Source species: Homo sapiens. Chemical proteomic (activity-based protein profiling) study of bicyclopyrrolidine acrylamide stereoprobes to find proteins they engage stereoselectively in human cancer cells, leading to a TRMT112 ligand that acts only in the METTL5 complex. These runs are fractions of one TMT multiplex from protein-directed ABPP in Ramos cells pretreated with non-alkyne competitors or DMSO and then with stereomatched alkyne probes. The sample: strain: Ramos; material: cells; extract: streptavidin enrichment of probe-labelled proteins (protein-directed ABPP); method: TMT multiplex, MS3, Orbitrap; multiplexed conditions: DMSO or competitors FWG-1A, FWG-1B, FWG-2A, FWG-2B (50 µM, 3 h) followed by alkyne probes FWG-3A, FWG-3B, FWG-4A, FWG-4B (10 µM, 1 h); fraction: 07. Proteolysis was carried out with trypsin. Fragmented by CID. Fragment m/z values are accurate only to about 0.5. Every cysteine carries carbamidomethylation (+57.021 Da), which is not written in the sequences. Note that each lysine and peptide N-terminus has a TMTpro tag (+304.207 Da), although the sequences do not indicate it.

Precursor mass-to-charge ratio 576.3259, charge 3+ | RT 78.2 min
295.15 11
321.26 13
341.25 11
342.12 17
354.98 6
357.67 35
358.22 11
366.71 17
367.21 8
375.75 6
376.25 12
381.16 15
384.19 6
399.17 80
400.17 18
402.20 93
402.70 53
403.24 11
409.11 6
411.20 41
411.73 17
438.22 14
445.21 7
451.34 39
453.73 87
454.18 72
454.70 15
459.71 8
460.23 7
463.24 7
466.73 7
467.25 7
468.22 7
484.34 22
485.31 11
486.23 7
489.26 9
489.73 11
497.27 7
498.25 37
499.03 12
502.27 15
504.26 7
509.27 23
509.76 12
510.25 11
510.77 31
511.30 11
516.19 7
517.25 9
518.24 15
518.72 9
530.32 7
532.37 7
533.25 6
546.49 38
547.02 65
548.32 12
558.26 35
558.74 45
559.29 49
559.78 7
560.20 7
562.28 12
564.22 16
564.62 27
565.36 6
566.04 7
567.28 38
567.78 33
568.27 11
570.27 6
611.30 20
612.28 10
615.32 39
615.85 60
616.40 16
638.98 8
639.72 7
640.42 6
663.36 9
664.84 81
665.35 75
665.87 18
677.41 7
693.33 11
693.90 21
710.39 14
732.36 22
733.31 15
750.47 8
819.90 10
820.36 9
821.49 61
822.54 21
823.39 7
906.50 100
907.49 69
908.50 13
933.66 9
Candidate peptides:
1. ASLSSAPVVLVGDHA (confidence 99%)
Formula: C70[13C]7H128N18[15N]2O24
Error: -1.6 ppm
Share of listed intensity explained: 38%
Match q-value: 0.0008
Identified fragments: 342.12: y3 | 399.17: y4 | 498.25: y5 | 611.30: y6 | 710.39: y7 | 906.50: y9 | 453.73: y9(2+) | 489.26: y10(2+) | 376.25: b1 | 463.24: b2 | 663.36: b4 | 750.47: b5 | 821.49: b6 | 459.71: b7(2+) | 509.27: b8(2+) | 559.29: b9(2+) | 615.85: b10(2+) | 664.84: b11(2+) | 693.33: b12(2+) | 381.16: y4-H2O | 548.32: a3 | 400.17: y4 isotope | 612.28: y6 isotope | 822.54: b6 isotope | 907.49: y9 isotope